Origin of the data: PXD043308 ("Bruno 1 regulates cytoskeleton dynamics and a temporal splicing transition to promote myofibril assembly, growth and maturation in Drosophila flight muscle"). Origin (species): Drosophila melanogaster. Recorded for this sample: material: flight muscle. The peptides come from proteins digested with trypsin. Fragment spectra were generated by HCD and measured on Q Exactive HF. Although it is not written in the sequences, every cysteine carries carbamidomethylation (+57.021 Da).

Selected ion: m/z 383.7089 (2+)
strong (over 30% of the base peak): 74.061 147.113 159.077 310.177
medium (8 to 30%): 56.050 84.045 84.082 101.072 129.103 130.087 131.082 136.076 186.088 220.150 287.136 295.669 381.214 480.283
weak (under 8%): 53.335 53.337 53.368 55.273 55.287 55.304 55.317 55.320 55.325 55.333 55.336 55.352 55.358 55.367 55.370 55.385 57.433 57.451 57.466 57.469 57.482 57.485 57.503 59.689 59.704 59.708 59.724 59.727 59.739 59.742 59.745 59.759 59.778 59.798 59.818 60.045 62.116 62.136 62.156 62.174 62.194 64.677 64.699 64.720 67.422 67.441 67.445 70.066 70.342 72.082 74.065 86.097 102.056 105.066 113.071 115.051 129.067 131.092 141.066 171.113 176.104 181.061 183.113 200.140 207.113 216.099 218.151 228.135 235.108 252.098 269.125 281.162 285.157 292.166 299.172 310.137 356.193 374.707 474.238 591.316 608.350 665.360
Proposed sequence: TGQVAYK, probability 99%
Chemical formula: C34H55N9O11; Calculated monoisotopic mass: 765.4021 Da; Mass error: +1.5 ppm; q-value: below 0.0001; Source protein: NADH dehydrogenase [ubiquinone] 1 beta subcomplex subunit 4 (ND-B15, Q6IDF5); Residues: 100-106
Labelled peaks: 72.082 -> Imm-V; 74.061 -> a1+; 84.045 -> Imm-Q-NH3; 84.082 -> Imm-K-NH3; 101.072 -> Imm-Q; 129.103 -> y1-H2O+; 130.087 -> y1-NH3+; 131.082 -> a2+; 131.092 -> y1-NH3+ isotope; 136.076 -> Imm-Y; 141.066 -> b2-H2O+; 147.113 -> y1+; 159.077 -> b2+; 171.113 -> internal VA; 186.088 -> internal GQ; 200.140 -> internal QV-CO; 207.113 -> internal AY-CO; 228.135 -> internal QV; 235.108 -> internal AY; 269.125 -> b3-H2O+; 285.157 -> internal GQV; 287.136 -> b3+; 292.166 -> y2-H2O+; 299.172 -> internal QVA; 310.177 -> y2+; 356.193 -> internal GQVA; 374.707 -> p-H2O++; 381.214 -> y3+; 480.283 -> y4+; 591.316 -> y5-NH3+; 665.360 -> y6+